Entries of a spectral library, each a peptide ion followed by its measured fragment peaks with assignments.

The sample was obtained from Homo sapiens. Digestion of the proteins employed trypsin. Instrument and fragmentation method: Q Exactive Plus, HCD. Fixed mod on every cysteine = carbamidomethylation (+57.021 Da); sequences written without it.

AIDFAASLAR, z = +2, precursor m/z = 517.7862
110.072	12	?
120.081	22	immonium F
129.102	5	?
136.076	15	?
143.118	3	?
147.113	4	?
157.134	100	a2
158.093	4	y1-NH3
175.119	25	y1
185.128	30	b2
187.144	4	?
201.124	6	internal-SL
229.119	5	internal-ID
229.131	3	y2-NH3
230.077	3	?
233.165	3	?
235.107	14	internal-DF-CO
246.157	3	y2
251.150	3	?
263.102	8	internal-DF
272.159	3	a3
300.155	24	b3
334.140	9	internal-DFA
359.239	3	y3
369.199	3	?
405.177	5	internal-DFAA
429.248	3	y4-NH3
446.272	14	y4
498.241	6	?
509.278	3	?
550.298	6	?
588.347	42	y6
611.326	6	?
636.346	3	?
707.383	6	?
735.414	41	y7
773.435	4	?
820.475	3	?
832.428	4	y8-H2O
850.441	82	y8
Match confidence: almost certain